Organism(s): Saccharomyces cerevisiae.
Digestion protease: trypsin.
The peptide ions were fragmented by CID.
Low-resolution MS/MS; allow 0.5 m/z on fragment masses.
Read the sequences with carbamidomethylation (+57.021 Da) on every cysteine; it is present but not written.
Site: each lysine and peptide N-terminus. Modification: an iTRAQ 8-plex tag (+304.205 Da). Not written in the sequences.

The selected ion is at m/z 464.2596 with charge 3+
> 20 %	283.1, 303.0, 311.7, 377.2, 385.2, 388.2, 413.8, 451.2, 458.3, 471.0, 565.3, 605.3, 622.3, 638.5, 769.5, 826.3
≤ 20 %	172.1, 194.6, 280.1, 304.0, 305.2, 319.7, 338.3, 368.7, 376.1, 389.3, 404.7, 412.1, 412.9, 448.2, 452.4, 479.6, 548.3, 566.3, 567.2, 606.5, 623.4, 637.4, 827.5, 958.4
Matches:
  FDAMGNK, 99%
Mods: only the fixed ones | Elemental formula: C47[13C]14H99N15[15N]2O17S | Calculated mass: 1389.7536 Da | Bond coverage: 5 of 6 | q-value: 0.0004
Fragment matches: {"y2++": 283.1, "y3++": 311.7, "y4-NH3++ or y4-H2O++": 368.7, "b4-H2O++": 376.1, "y4++": 377.2, "b4++": 385.2, "b5-H2O++": 404.7, "y5++": 412.9, "b5++": 413.8, "y1": 451.2, "y1 13C": 452.4, "prec-H2O+++": 458.3, "b6++": 471.0, "y2-NH3": 548.3, "y2": 565.3, "y2 13C": 566.3, "b2": 567.2, "y3-NH3": 605.3, "y3": 622.3, "y3 13C": 623.4, "b5": 826.3}